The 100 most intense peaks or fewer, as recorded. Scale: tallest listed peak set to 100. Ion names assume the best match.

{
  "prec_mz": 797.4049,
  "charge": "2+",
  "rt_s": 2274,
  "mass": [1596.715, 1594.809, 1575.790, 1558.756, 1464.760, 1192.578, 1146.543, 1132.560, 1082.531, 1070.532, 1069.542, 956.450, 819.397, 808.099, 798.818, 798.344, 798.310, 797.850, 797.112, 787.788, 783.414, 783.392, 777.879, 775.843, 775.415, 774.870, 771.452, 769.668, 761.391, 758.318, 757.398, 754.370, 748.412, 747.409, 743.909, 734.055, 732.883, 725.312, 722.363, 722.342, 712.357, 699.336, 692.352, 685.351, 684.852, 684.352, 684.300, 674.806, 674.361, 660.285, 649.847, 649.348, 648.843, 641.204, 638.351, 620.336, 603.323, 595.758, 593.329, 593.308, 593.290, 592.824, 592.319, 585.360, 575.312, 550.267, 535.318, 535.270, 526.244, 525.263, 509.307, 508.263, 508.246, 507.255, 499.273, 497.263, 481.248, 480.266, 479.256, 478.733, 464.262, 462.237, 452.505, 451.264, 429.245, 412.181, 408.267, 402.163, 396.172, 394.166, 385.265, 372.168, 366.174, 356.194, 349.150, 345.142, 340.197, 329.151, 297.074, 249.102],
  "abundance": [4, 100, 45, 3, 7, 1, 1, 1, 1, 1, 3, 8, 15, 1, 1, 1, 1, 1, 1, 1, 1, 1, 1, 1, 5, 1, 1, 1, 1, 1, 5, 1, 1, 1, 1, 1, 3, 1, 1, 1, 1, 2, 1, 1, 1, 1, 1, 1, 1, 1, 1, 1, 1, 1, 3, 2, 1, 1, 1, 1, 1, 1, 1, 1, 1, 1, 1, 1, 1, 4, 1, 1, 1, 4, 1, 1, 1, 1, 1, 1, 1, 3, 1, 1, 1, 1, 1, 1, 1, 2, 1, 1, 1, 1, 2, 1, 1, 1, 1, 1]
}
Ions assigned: b4 at 412.181, y4 at 464.262, y8++ at 478.733, b5-H2O at 507.255, b5-NH3 at 508.246, b5-H2O 13C at 508.263, PANIL internal at 509.307, b5 at 525.263, y9++ at 535.270, y5 at 593.308, b6-H2O at 620.336, b6 at 638.351, y11++ at 648.843, y11++ 13C at 649.348, y11++ 13C2 at 649.847, y12++ at 684.352, y12++ 13C at 684.852, y12++ 13C2 at 685.351, y6 at 722.342, y13++ at 732.883, b7-H2O at 757.398, b7 at 775.415, y7 at 819.397, y8 at 956.450, y9 at 1069.542, y13 at 1464.760
Best match: EPANILHPEEFAAR
P(correct): 90%
Not ruled out: -
Modified residues: none | Elemental formula: C71H108N20O22 | Mass error: +0.3 ppm | Intensity explained: 27% | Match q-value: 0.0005 | Protein match: Probable cytosol aminopeptidase (pepA, Q9A7M9) | Species: Caulobacter vibrioides | Precursor neutral mass: 1592.795 Da | Order taken from the database: F11-R14

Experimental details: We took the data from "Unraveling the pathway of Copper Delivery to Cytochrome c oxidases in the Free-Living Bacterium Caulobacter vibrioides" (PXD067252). Taxonomy: Caulobacter vibrioides NA1000. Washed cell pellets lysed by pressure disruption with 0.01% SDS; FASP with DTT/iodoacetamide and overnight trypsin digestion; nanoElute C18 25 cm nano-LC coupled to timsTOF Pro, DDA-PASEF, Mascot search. Sample conditions: strain: NA1000; material: whole cells. Digested with trypsin. The measurements were made on timsTOF Pro.